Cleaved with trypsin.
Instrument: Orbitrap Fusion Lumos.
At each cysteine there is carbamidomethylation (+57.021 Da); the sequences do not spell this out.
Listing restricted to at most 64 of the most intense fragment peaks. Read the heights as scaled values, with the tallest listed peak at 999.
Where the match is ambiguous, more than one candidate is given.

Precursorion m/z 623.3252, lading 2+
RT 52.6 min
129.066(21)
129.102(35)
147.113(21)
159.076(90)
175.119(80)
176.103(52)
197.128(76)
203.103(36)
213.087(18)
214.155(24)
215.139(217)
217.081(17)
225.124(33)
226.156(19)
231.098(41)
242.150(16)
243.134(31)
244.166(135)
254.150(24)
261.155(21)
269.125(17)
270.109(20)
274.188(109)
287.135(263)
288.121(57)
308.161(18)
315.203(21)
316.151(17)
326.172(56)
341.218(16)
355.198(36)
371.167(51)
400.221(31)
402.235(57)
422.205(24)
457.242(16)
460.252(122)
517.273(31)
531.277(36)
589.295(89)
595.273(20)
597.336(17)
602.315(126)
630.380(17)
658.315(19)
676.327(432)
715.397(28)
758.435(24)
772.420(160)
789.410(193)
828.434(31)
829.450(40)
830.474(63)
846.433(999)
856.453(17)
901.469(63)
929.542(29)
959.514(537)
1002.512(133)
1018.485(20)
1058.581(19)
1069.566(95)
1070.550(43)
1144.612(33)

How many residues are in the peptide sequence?
The peptide has 12 residues.

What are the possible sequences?
TGQLGLSEGEVR, 99%

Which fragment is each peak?
y1+ = 175.119 | y2+ = 274.188 | y4+ = 460.252 | y5+ = 589.295 | y6+ = 676.327 | y7+ = 789.410 | y8+ = 846.433 | y9+ = 959.514 | b2+ = 159.076 | b3+ = 287.135 | b4+ = 400.221 | b5+ = 457.242 | y6-H2O+ = 658.315 | y10-H2O+ = 1069.566 | y10-NH3+ = 1070.550 | b3-H2O+ = 269.125 | b3-NH3+ = 270.109 | QL-CO internal = 214.155 | SE internal = 217.081 | QL internal = 242.150